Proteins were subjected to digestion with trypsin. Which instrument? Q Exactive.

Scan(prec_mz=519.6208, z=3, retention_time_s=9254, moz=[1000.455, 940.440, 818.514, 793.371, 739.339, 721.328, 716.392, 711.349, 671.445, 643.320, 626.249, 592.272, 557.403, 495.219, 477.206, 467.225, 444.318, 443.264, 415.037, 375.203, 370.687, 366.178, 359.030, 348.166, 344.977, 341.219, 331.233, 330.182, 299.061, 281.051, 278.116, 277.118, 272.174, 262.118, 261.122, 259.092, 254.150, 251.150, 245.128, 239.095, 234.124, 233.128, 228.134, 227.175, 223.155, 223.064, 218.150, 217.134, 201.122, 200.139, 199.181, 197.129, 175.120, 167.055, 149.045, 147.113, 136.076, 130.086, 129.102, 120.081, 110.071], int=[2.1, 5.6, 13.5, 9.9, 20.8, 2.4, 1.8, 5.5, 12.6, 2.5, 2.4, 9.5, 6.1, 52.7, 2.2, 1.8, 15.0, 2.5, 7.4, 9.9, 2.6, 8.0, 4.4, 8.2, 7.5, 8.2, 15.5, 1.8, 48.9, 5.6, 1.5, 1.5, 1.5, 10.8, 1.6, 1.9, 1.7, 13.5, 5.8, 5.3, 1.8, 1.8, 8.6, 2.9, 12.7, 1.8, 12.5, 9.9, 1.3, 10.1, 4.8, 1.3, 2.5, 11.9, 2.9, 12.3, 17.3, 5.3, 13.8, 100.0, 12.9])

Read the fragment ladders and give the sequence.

Precursor record: m/z 519.6208 | charge 3+ | neutral mass 1555.841 Da.

y ions, from the C-terminus, starting at water plus a proton (19.018):
y1 147.113: +128.095 = K
y2 218.150: +71.037 = A
y3 331.233: +113.083 = L/I
y4 444.318: +113.085 = L/I
y5 557.403: +113.085 = L/I
y6 671.445: +114.042 = N
y7 818.514: +147.069 = F
Beyond the last y ion, up to the whole peptide (MH+): 738.33 = a stretch that the mass alone does not identify

b series | from N-terminus | start H+ (1.007):
b2 251.150: +250.143 = possibly H + L/I (order not shown)
b3 366.178: +115.028 = D
b4 495.219: +129.041 = E
b5 592.272: +97.053 = P
b6 739.339: +147.067 = F
b8 1000.455: +261.116 = possibly F + N (order not shown)

Partial sequence: (250.143 Da)DEPFFNLLLAK. Mass does not tell L from I, so L stands for either.

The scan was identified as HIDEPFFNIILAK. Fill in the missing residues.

250.143 Da is HI, whose residues add up to 250.143.
Its calculated mass is 1555.840 Da, and the precursor gives 1555.841.

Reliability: firm, 99%
Fragment matches: imm H (110.07) | imm F (120.08) | y1-H2O (129.10) | y1-NH3 (130.09) | y1 (147.11) | II-CO internal (199.18) | y2-H2O (200.14) | y2-NH3 (201.12) | PF-CO internal (217.13) | y2 (218.15) | a2 (223.16) | II internal (227.18) | NI internal (228.13) | FN-CO internal (234.12) | PF internal (245.13) | b2 (251.15) | FN internal (262.12) | y3 (331.23) | NII internal (341.22) | b3-H2O (348.17) | b3 (366.18) | FNI internal (375.20) | y4 (444.32) | a4 (467.23) | b4-H2O (477.21) | b4 (495.22) | y5 (557.40) | b5 (592.27) | y6 (671.45) | a6 (711.35) | b6-H2O (721.33) | b6 (739.34) | y7 (818.51) | b8 (1000.46)